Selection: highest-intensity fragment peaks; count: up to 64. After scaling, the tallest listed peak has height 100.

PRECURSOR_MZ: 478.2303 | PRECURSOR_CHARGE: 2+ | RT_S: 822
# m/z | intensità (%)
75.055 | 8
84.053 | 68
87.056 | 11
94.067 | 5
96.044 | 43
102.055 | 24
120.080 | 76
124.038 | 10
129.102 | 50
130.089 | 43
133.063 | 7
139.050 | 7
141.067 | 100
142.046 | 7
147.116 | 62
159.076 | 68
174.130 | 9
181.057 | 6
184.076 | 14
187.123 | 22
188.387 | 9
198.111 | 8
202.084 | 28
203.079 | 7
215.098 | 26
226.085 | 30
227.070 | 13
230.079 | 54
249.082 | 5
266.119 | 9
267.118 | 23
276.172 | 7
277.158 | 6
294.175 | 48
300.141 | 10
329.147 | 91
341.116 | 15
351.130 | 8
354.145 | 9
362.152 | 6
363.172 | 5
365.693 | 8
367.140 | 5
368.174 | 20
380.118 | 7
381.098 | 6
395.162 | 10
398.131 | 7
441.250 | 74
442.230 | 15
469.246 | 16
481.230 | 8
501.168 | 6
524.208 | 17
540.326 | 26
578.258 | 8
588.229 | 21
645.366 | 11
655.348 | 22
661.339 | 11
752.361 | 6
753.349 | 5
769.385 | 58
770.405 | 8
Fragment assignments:
- 147.116: y1 +K
- 294.175: y2 +F
- 441.250: y3 +F
- 540.326: y4 +V
- 655.348: y5 +D
- 769.385: y6 +N
- 129.102: y1-H2O
- 130.089: y1-NH3
- 276.172: y2-H2O
- 277.158: y2-NH3
- 752.361: y6-NH3
- 398.131: b4-H2O
- 159.076: a2
- 329.147: internal NDV
- 87.056: Imm-N
- 102.055: Imm-E
- 120.080: Imm-F
Peptide call: GENDVFFK
Estimated probability: 0.99
Lower-ranked matches: none
Mods: none
Formula: C44H62N10O14
Calculated monoisotopic mass: 954.4447 Da
Residues whose order the peaks leave open: G1-E2

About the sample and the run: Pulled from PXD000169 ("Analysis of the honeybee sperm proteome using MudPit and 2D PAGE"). Taxon: Apis mellifera. enzyme=trypsin.